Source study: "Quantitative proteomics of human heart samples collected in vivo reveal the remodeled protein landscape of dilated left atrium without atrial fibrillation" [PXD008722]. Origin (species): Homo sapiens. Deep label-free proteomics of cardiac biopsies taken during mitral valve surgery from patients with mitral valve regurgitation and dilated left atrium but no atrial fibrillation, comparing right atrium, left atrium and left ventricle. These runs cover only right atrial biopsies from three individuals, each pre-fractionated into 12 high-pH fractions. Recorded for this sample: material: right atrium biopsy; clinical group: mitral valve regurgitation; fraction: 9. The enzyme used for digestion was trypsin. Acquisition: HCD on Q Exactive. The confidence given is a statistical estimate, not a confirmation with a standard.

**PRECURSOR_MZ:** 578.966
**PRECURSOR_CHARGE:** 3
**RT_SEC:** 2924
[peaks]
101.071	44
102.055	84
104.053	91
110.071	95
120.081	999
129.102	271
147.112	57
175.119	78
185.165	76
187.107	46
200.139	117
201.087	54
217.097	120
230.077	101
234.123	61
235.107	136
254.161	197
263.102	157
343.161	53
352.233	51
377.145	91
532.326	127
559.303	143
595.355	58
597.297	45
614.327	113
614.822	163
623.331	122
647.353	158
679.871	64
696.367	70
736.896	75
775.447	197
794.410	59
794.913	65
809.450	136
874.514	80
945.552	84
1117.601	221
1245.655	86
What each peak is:
175.119  y1 +R
532.326  y4 +LML
647.353  y5 +D
775.447  y6 +K
874.514  y7 +V
945.552  y8 +A
1117.601  y10 +GD
559.303  y10(2+)
1245.655  y11 +Q
623.331  y11(2+)
679.871  y12(2+) +I
736.896  y13(2+) +N
794.410  y14(2+) +D
263.102  b2 +FD
377.145  b3 +N
614.327  y11-18(2+)
614.822  y11-17(2+)
235.107  a2
230.077  internal-DN
343.161  internal-DNI
101.071  imm. Q
104.053  imm. M
120.081  imm. F
794.913  y14(2+) isotope
Best candidate: FDNIQGDAVKDLMLR
ID confidence: high
Explained intensity: 70% | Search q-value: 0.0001 | Protein's organism: Homo sapiens | Measured neutral mass: 1733.876 Da